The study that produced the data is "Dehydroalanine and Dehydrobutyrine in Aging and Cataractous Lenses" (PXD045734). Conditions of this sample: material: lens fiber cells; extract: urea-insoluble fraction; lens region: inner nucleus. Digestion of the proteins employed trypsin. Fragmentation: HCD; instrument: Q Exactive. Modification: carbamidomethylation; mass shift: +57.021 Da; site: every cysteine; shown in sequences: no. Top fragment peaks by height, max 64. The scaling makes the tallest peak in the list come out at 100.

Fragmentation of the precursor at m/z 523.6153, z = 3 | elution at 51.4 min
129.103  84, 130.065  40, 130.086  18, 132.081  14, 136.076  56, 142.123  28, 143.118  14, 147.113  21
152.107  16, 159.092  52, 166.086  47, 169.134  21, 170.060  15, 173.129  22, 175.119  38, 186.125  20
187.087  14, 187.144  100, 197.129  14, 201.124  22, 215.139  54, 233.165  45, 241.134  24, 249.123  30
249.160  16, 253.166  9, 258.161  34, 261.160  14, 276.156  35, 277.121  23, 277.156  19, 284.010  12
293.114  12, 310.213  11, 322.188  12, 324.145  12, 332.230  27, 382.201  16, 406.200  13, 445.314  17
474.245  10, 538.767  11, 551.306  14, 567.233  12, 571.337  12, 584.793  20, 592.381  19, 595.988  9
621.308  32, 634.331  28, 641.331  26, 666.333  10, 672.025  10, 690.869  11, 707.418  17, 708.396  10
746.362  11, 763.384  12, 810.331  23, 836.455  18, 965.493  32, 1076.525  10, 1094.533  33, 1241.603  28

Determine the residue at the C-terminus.
Lysine, K.

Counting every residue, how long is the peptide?
13 amino acid residues.

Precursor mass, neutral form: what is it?
The neutral mass is 1567.824 Da, from (m/z − 1.00728) × 3.

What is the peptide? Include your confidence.
LTIFEQ[+0.9840]EN[+0.9840]FLGKK [0.99]

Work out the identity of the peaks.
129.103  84 y1-H2O, 130.065  40 ?, 130.086  18 y1-NH3, 132.081  14 ?, 136.076  56 ?, 142.123  28 ?, 143.118  14 ?, 147.113  21 y1
152.107  16 ?, 159.092  52 ?, 166.086  47 ?, 169.134  21 ?, 170.060  15 ?, 173.129  22 ?, 175.119  38 ?, 186.125  20 ?
187.087  14 ?, 187.144  100 a2, 197.129  14 b2-H2O, 201.124  22 ?, 215.139  54 b2, 233.165  45 ?, 241.134  24 ?, 249.123  30 ?
249.160  16 ?, 253.166  9 ?, 258.161  34 ?, 261.160  14 ?, 276.156  35 ?, 277.121  23 ?, 277.156  19 ?, 284.010  12 ?
293.114  12 ?, 310.213  11 b3-H2O, 322.188  12 ?, 324.145  12 ?, 332.230  27 y3, 382.201  16 ?, 406.200  13 ?, 445.314  17 y4
474.245  10 y8-H2O²⁺, 538.767  11 y9-H2O²⁺, 551.306  14 ?, 567.233  12 ?, 571.337  12 ?, 584.793  20 ?, 592.381  19 y5, 595.988  9 ?
621.308  32 y10²⁺, 634.331  28 ?, 641.331  26 ?, 666.333  10 ?, 672.025  10 ?, 690.869  11 ?, 707.418  17 ?, 708.396  10 ?
746.362  11 ?, 763.384  12 ?, 810.331  23 ?, 836.455  18 y7, 965.493  32 y8, 1076.525  10 y9-H2O, 1094.533  33 y9, 1241.603  28 y10